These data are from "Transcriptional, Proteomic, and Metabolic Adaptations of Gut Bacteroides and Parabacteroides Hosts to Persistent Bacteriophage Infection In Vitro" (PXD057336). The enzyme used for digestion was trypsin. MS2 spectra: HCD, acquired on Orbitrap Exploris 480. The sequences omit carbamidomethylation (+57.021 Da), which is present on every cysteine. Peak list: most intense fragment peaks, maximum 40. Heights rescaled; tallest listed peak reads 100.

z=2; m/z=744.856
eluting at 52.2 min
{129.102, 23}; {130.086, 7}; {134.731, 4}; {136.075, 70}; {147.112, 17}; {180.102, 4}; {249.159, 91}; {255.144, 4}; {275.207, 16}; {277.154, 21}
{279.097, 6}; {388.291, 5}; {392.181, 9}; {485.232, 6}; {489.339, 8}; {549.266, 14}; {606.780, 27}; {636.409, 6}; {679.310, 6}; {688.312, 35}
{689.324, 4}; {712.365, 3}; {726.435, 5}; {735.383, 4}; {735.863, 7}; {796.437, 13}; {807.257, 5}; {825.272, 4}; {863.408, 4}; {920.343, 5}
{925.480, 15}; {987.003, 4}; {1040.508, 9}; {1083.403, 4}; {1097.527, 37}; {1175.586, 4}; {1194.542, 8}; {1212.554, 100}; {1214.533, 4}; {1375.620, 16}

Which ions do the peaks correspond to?
y1-H2O 129.102, y1-NH3 130.086, immonium Y 136.075, y1 147.112, a2 249.159, y2 275.207, b2 277.154, int. YD 279.097, y3 388.291, b3 392.181, y4 489.339, y9^2 549.266, y10^2 606.780, y5 636.409, y11-H2O^2 679.310, y11^2 688.312, y6 796.437, y7 925.480, y8 1040.508, b9-H2O 1083.403, y9 1097.527, y10-H2O 1194.542, y10 1212.554, y11 1375.620

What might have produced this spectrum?
LYDGDECFTIKK [firm, 99%]

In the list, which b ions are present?
b2 and b3.

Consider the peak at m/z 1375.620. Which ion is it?
Peak at m/z 1375.620, assigned y11: the last 11 residues (YDGDECFTIKK), charge 1+.

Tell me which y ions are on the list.
y1, y2, y3, y4, y5, y6, y7, y8, y9, y10 and y11.